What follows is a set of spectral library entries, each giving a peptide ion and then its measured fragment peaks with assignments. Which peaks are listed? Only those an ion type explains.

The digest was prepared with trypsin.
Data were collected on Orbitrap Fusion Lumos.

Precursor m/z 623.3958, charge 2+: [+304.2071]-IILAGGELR
-----
175.119	0.58 <y1>
244.093	0.07 <int GGE>
271.176	0.17 <y2-NH3>
288.203	1.00 <y2>
305.215	0.25 <intact tag>
315.130	0.04 <int AGGE>
357.178	0.05 <int GGEL>
390.304	0.36 <a1>
400.220	0.05 <y3-NH3>
418.299	0.79 <b1>
474.267	0.05 <y4>
503.388	0.05 <a2>
514.262	0.08 <y5-NH3>
531.289	0.11 <y5>
531.382	0.52 <b2>
585.298	0.08 <y6-NH3>
602.326	0.25 <y6>
614.390	0.05 <parent-H2O 2+>
644.467	0.47 <b3>
698.384	0.08 <y7-NH3>
715.410	0.34 <y7>
715.504	0.25 <b4>
772.522	0.11 <b5>
811.461	0.04 <y8-NH3>
828.492	0.73 <y8>
930.598	0.12 <a7>
958.590	0.59 <b7>
-----
Est. probability: 0.99

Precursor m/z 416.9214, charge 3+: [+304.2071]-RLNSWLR
-----
159.091	0.29 <immonium W>
175.119	1.00 <y1>
271.176	0.12 <y2-NH3>
288.202	0.40 <y2>
305.214	0.30 <intact tag>
388.240	0.32 <b4 2+>
474.282	0.15 <y3>
481.281	0.31 <b5 2+>
561.314	0.90 <y4>
658.332	0.24 <y5-NH3>
671.415	0.08 <b3-NH3>
675.356	0.57 <y5>
771.412	0.18 <y6-NH3>
788.438	0.83 <y6>
961.545	0.10 <b5>
-----
Est. probability: 0.99

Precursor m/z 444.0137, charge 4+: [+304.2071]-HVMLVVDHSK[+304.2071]
-----
110.071	0.31 <immonium H>
185.164	0.04 <int LV-CO>
213.159	0.05 <int LV>
217.136	0.08 <int ML-CO>
221.640	0.27 <b1 2+>
225.098	0.05 <int HS>
245.132	0.10 <int ML>
253.093	0.06 <int DH>
271.174	0.22 <b2 2+>
305.214	0.13 <intact tag>
329.204	0.07 <y3-H2O 2+>
336.694	0.21 <b3 2+>
338.209	0.19 <y3 2+>
344.199	0.07 <int VML>
386.717	0.06 <y4-H2O 2+>
393.236	0.21 <b4 2+>
395.722	0.10 <y4 2+>
414.278	0.23 <a1>
436.251	0.05 <y5-H2O 2+>
442.273	1.00 <b1>
451.319	0.20 <y1>
494.790	0.09 <y6 2+>
513.346	0.03 <a2>
520.341	0.02 <y2-H2O>
538.351	0.46 <y2>
541.341	0.22 <b2>
551.332	0.08 <y7 2+>
616.852	0.06 <y8 2+>
657.397	0.02 <y3-H2O>
672.382	0.09 <b3>
675.410	0.11 <y3>
772.429	0.01 <y4-H2O>
785.466	0.03 <b4>
790.438	0.09 <y4>
884.534	0.01 <b5>
889.504	0.04 <y5>
988.573	0.01 <y6>
-----
Est. probability: 0.99

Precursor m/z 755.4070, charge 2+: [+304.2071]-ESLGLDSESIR
-----
175.118	0.17 <y1>
201.123	0.03 <int SL>
271.176	0.03 <y2-NH3>
286.139	0.02 <int GLD>
288.202	0.04 <y2>
305.215	0.04 <intact tag>
358.207	0.04 <y3-NH3>
375.234	0.20 <y3>
406.262	0.04 <a1>
434.256	0.19 <b1>
486.255	0.02 <y9-H2O 2+>
493.292	0.02 <a2>
504.274	0.03 <y4>
521.289	0.10 <b2>
573.296	0.05 <y5-H2O>
574.283	0.02 <y5-NH3>
591.309	1.00 <y5>
606.377	0.04 <a3>
634.373	0.14 <b3>
689.309	0.04 <y6-NH3>
691.393	0.14 <b4>
706.335	0.05 <y6>
746.402	0.13 <parent-H2O 2+>
776.482	0.02 <a5>
804.477	0.11 <b5>
819.418	0.03 <y7>
859.416	0.02 <y8-NH3>
876.442	0.12 <y8>
919.503	0.33 <b6>
988.528	0.02 <b7-H2O>
989.524	0.10 <y9>
1006.538	0.05 <b7>
1058.546	0.01 <y10-H2O>
1059.537	0.02 <y10-NH3>
1076.556	0.37 <y10>
1107.588	0.02 <a8>
1117.569	0.02 <b8-H2O>
1135.579	0.08 <b8>
1204.602	0.06 <b9-H2O>
1205.601	0.07 <b9-H2O isotope>
1222.611	0.10 <b9>
-----
Est. probability: 0.99

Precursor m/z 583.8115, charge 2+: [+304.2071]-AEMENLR
-----
175.119	1.00 <y1>
288.203	0.30 <y2>
305.214	0.19 <intact tag>
376.252	0.35 <b1>
385.220	0.33 <y3-NH3>
402.246	0.99 <y3>
505.294	0.78 <b2>
636.334	0.63 <b3>
662.328	0.95 <y5>
765.379	0.77 <b4>
791.368	0.32 <y6>
879.418	0.80 <b5>
-----
Est. probability: 0.99